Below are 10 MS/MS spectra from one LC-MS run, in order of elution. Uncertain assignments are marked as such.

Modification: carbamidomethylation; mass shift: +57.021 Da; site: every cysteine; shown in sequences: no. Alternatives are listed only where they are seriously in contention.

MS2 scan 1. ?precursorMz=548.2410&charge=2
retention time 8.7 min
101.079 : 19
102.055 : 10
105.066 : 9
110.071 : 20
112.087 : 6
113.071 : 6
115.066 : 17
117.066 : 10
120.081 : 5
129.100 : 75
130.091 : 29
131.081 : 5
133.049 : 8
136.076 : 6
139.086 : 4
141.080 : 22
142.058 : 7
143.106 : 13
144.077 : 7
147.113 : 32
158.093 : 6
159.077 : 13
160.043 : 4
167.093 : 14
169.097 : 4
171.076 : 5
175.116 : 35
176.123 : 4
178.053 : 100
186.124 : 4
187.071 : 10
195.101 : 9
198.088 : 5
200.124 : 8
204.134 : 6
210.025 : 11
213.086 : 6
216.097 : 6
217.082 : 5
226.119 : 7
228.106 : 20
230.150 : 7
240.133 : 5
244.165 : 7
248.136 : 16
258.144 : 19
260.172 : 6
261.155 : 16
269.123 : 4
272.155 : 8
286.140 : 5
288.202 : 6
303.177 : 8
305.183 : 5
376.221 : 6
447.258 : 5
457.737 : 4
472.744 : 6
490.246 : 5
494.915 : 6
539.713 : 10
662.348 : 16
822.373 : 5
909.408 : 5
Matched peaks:
| m/z | ion |
|---|---|
| 147.113 | y_1 |
| 662.348 | y_7 |
| 159.077 | a_2 |
| 187.071 | b_2 |
| 230.150 | y_2-H2O |
| 376.221 | y_4 |
| 447.258 | y_5 |
| 909.408 | y_9 |
| 305.183 | y_3 |
| 822.373 | y_8 |
Potential peptides:
  ADSCSQAAGTK (fairly high)
Mass error: +1.1 ppm
Matched intensity: 13%
Bonds covered: 7 of 10
From protein: Splicing factor, arginine/serine-rich 19 (SCAF1, Q9H7N4)
Stretches of unproven order: A1-D2, S5-Q6, G9-T10

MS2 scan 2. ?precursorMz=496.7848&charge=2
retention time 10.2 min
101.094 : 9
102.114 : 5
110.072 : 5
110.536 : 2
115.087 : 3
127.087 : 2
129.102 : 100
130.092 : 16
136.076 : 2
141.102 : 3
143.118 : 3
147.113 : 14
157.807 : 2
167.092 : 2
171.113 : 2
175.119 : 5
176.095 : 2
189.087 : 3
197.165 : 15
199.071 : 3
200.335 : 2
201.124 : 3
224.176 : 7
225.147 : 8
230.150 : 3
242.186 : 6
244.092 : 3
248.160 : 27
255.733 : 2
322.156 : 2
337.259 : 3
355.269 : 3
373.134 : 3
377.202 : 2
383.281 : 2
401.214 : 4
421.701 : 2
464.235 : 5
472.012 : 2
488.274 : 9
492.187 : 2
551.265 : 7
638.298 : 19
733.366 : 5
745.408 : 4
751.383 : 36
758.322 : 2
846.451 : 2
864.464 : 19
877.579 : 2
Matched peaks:
| m/z | ion |
|---|---|
| 129.102 | y_1-H2O |
| 751.383 | y_7 |
| 248.160 | y_2 |
| 638.298 | y_6 |
| 864.464 | y_8 |
| 147.113 | y_1 |
| 488.274 | parent-NH3^2+ |
| 551.265 | y_5 |
| 224.176 | b_2-H2O |
| 242.186 | b_2 |
| 464.235 | y_4 |
| 733.366 | y_7-H2O |
| 745.408 | b_7 |
| 230.150 | y_2-H2O |
| 355.269 | b_3 |
| 201.124 | internal-LS |
| 337.259 | b_3-H2O |
| 377.202 | y_3 |
| 846.451 | b_8 |
Potential peptides:
  KLLSSSETK (high)
Mass error: +0.1 ppm
Matched intensity: 70%
Bonds covered: 8 of 8
From protein: Metastasis-associated protein MTA1 (MTA1, Q13330)
Stretches of unproven order: none

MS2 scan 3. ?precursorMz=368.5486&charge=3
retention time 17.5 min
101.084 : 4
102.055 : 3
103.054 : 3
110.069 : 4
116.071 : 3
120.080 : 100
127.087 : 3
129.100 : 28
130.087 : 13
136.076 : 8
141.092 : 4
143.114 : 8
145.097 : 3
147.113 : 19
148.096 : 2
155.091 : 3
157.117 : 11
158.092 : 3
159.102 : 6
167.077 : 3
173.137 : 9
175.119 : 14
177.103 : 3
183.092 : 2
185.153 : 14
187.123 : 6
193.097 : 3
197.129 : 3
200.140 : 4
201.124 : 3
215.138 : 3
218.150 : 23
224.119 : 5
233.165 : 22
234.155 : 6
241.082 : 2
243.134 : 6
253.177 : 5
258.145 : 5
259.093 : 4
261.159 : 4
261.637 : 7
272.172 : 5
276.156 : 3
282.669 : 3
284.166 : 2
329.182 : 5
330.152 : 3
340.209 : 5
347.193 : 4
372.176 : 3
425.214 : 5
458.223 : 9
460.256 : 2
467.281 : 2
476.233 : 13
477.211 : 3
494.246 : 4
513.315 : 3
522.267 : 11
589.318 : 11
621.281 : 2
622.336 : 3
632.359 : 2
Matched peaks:
| m/z | ion |
|---|---|
| 147.113 | y_1 |
| 130.087 | y_1-NH3 |
| 258.145 | y_2-H2O |
| 276.156 | y_2 |
| 102.055 | immonium E |
| 460.256 | y_8^2+ |
| 632.359 | y_5 |
Potential peptides:
  LATSVLKDEK (fairly high)
Mass error: +0.5 ppm
Matched intensity: 10%
Bonds covered: 4 of 9
From protein: RNA polymerase-associated protein CTR9 homolog (CTR9, Q6PD62)
Stretches of unproven order: L1-A2, T3-V5, L6-D8

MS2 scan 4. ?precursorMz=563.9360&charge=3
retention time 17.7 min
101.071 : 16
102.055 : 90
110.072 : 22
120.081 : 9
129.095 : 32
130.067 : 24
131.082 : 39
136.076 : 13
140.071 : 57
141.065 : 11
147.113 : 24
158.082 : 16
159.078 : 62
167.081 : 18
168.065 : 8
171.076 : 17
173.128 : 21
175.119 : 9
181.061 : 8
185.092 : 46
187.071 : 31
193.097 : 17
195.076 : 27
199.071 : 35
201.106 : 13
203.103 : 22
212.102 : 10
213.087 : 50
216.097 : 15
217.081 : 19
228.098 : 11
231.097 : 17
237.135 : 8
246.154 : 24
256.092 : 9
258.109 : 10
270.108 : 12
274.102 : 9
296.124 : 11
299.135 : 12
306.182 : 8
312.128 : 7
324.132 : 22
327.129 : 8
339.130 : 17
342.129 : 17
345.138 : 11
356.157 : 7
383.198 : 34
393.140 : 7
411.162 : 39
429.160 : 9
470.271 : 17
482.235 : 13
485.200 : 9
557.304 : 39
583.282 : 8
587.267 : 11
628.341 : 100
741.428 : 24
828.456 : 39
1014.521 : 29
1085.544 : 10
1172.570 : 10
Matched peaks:
| m/z | ion |
|---|---|
| 628.341 | y_6 |
| 102.055 | a_1 |
| 213.087 | b_2-H2O |
| 828.456 | y_8 |
| 557.304 | y_5 |
| 1014.521 | y_10 |
| 741.428 | y_7 |
| 147.113 | y_1 |
| 110.072 | immonium H |
| 203.103 | a_2 |
| 470.271 | y_4 |
| 342.129 | b_3-H2O |
| 231.097 | b_2 |
| 216.097 | internal-SAG |
| 345.138 | internal-SAGE |
| 1085.544 | y_11 |
| 258.109 | internal-AGE |
| 429.160 | b_4-H2O |
| 256.092 | internal-GES-H2O |
| 274.102 | internal-GES |
| 312.128 | internal-SSH |
Potential peptides:
  ETESASAGESIASSHVK (high)
Mass error: +0.5 ppm
Matched intensity: 41%
Bonds covered: 9 of 16
From protein: Very large A-kinase anchor protein (CRYBG3, Q68DQ2)
Stretches of unproven order: E1-T2, E3-S6, G8-E9, S14-V16

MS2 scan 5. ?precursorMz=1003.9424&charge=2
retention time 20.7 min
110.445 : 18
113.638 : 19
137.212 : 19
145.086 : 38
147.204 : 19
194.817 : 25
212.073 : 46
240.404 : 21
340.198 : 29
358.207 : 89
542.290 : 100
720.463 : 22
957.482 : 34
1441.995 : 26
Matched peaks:
| m/z | ion |
|---|---|
| 542.290 | y_5 |
| 358.207 | y_3 |
| 957.482 | y_9 |
| 340.198 | y_3-H2O |
Potential peptides:
  SDGSDTTEQESTNLPSPNK (low)

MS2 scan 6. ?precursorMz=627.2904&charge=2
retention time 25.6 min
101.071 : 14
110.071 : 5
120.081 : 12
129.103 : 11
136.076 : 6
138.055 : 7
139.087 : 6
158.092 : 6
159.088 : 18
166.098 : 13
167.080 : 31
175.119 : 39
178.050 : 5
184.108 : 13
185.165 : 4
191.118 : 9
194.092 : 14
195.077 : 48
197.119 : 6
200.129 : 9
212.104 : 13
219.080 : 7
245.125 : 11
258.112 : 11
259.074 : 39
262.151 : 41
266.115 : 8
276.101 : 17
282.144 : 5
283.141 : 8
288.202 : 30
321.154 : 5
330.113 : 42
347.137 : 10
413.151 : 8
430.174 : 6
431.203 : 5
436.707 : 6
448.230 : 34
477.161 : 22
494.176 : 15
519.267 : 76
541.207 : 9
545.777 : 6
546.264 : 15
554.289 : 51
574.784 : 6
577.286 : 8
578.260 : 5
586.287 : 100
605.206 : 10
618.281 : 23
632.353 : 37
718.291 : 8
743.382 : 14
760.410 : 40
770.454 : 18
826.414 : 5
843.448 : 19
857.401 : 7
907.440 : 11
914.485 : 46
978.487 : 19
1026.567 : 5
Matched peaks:
| m/z | ion |
|---|---|
| 519.267 | y_4 |
| 914.485 | y_8-CH4SO |
| 330.113 | b_3-NH3 |
| 262.151 | y_2 |
| 760.410 | y_6 |
| 175.119 | y_1 |
| 259.074 | b_2-NH3 |
| 632.353 | y_5 |
| 448.230 | y_3 |
| 618.281 | parent-H2O^2+ |
| 978.487 | y_8 |
| 843.448 | y_7-CH4SO |
| 276.101 | b_2 |
| 494.176 | b_4 |
| 743.382 | y_6-NH3 |
| 101.071 | a_1 |
| 212.104 | b_2-CH4SO |
| 907.440 | y_7 |
| 245.125 | y_2-NH3 |
| 347.137 | b_3 |
| 605.206 | b_5-NH3 |
| 718.291 | b_6-NH3 |
| 283.141 | b_3-CH4SO |
| 219.080 | internal-M[Oxidation]A |
| 158.092 | y_1-NH3 |
| 430.174 | b_4-CH4SO |
| 431.203 | y_3-NH3 |
Potential peptides:
  QM[Oxidation]AM[Oxidation]QIAWSR (high)
Mass error: -2.4 ppm
Matched intensity: 53%
Bonds covered: 8 of 9
From protein: Plasminogen receptor (KT) (PLGRKT, Q9HBL7)
Stretches of unproven order: Q1-M2

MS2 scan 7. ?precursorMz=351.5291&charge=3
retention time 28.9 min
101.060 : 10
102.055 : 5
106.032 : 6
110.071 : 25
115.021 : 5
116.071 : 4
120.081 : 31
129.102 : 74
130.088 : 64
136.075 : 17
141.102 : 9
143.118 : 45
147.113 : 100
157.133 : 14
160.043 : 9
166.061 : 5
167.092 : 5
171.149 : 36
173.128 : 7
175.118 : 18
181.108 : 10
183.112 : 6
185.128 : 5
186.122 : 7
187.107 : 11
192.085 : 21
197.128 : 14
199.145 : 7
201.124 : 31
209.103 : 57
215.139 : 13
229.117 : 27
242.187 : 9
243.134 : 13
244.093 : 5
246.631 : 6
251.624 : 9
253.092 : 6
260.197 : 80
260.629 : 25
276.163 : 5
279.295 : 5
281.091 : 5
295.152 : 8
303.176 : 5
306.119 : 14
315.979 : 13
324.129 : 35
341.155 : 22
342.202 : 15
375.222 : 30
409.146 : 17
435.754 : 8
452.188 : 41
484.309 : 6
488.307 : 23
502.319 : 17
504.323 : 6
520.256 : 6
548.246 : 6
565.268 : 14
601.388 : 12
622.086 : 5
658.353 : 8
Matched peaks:
| m/z | ion |
|---|---|
| 147.113 | y_1 |
| 260.197 | y_2 |
| 129.102 | y_1-H2O |
| 130.088 | y_1-NH3 |
| 209.103 | b_2 |
| 452.188 | b_4 |
| 324.129 | b_3 |
| 201.124 | internal-LD-CO |
| 375.222 | y_3 |
| 229.117 | internal-LD |
| 110.071 | immonium H |
| 488.307 | y_4 |
| 342.202 | internal-LLD |
| 306.119 | b_3-H2O |
| 565.268 | b_5 |
| 601.388 | y_5 |
| 181.108 | a_2 |
| 242.187 | y_2-H2O |
| 253.092 | internal-HD |
| 548.246 | b_5-NH3 |
| 244.093 | internal-DQ |
Potential peptides:
  AHDQLLDLK (high)
Mass error: -0.7 ppm
Matched intensity: 58%
Bonds covered: 7 of 8
From protein: Very large A-kinase anchor protein (CRYBG3, Q68DQ2)
Stretches of unproven order: A1-H2

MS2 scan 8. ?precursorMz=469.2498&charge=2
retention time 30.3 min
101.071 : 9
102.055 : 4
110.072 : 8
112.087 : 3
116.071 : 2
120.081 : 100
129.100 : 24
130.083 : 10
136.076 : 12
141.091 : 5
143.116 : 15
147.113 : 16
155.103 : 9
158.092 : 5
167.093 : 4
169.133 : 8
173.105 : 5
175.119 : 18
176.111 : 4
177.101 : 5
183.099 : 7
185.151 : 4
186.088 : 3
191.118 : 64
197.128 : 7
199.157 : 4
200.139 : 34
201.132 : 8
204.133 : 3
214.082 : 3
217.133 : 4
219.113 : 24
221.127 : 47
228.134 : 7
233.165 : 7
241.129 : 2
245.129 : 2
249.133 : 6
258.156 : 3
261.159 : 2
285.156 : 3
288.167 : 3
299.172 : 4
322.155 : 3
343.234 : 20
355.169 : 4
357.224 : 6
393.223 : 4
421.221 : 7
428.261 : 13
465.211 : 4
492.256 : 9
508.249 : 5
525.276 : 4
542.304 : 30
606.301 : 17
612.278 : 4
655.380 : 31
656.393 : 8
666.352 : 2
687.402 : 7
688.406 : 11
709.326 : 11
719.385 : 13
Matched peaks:
| m/z | ion |
|---|---|
| 120.081 | immonium F |
| 191.118 | a_2 |
| 542.304 | y_5-CH4SO |
| 219.113 | b_2 |
| 175.119 | y_1 |
| 606.301 | y_5 |
| 428.261 | y_4-CH4SO |
| 719.385 | y_6 |
| 492.256 | y_4 |
| 421.221 | y_3 |
| 357.224 | y_3-CH4SO |
| 158.092 | y_1-NH3 |
| 299.172 | internal-LNA |
| 285.156 | internal-NAV |
| 112.087 | immonium R-NH3 |
| 258.156 | y_2-CH4SO |
| 322.155 | y_2 |
Potential peptides:
  AFLNAVM[Oxidation]R (high)
Mass error: -0.1 ppm
Matched intensity: 44%
Bonds covered: 6 of 7
From protein: Chromodomain-helicase-DNA-binding protein 3 (CHD3, Q12873)
Stretches of unproven order: A1-F2

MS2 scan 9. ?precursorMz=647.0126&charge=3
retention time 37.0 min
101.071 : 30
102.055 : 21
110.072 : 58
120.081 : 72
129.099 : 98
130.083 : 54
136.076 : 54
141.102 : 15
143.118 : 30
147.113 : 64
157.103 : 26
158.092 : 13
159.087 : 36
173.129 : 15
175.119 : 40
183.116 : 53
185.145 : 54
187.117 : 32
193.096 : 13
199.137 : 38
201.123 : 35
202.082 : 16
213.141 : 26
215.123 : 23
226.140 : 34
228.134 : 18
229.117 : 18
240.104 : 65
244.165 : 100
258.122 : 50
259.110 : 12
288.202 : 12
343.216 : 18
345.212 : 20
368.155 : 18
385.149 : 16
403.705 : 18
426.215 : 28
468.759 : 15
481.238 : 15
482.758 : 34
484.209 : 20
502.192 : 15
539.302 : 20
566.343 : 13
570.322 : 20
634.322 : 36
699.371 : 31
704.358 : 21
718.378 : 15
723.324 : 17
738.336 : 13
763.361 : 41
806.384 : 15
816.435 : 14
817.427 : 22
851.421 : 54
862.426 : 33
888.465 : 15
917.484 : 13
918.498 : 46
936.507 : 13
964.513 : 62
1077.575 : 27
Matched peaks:
| m/z | ion |
|---|---|
| 244.165 | y_2 |
| 147.113 | y_1 |
| 964.513 | b_8 |
| 110.072 | immonium H |
| 851.421 | b_7 |
| 763.361 | y_7 |
| 634.322 | y_6 |
| 482.758 | b_8^2+ |
| 862.426 | y_8 |
| 426.215 | b_7^2+ |
| 1077.575 | b_9 |
| 102.055 | immonium E |
| 570.322 | y_6-CH4SO |
| 539.302 | b_9^2+ |
| 888.465 | b_16-NH3^2+ |
| 936.507 | a_8 |
| 738.336 | b_6 |
Potential peptides:
  KLHDEDLLLVEGM[Oxidation]SVPK (high)
Mass error: +1.4 ppm
Matched intensity: 32%
Bonds covered: 8 of 16
From protein: Bifunctional UDP-N-acetylglucosamine 2-epimerase/N-acetylmannosamine kinase (GNE, Q9Y223)
Stretches of unproven order: K1-D6, G12-V15

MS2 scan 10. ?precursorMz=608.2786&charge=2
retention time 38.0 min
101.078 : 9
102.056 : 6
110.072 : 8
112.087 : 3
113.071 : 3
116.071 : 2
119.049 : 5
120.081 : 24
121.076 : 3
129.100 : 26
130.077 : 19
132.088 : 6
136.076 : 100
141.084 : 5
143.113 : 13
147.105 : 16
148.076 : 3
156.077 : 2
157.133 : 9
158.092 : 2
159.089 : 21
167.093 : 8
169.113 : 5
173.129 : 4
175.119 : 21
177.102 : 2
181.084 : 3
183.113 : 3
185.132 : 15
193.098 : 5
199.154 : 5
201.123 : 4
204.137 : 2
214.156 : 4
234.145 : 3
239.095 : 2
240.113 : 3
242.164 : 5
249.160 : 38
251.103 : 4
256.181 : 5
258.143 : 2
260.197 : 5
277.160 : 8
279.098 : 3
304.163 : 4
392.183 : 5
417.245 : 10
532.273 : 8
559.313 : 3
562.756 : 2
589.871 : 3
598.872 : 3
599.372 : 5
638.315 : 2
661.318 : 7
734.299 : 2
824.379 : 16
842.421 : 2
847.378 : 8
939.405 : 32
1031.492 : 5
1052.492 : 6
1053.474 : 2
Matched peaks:
| m/z | ion |
|---|---|
| 136.076 | immonium Y |
| 249.160 | a_2 |
| 939.405 | y_7 |
| 175.119 | y_1 |
| 824.379 | y_6 |
| 417.245 | y_3 |
| 532.273 | y_4 |
| 661.318 | y_5 |
| 1052.492 | y_8 |
| 102.056 | immonium E |
| 392.183 | b_3 |
| 251.103 | internal-DY-CO |
| 304.163 | y_2 |
| 279.098 | internal-DY |
| 112.087 | immonium R-NH3 |
| 158.092 | y_1-NH3 |
Potential peptides:
  YLDYEDLER (high)
Mass error: -2.4 ppm
Matched intensity: 46%
Bonds covered: 8 of 8
From protein: Lysine-specific demethylase 4C (KDM4C, Q9H3R0)
Stretches of unproven order: none

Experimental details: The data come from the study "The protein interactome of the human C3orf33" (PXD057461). Taxon: Homo sapiens. Experimental condition: strain: U2OS; material: cells; genotype: stable expression of 3xFlag-tagged C3orf33; treatment: anti-Flag affinity purification; medium: DMEM high glucose with 10% FBS; extract: anti-Flag bead eluate (3xFlag peptide competition). Digest: trypsin. The measurements were made on Q Exactive.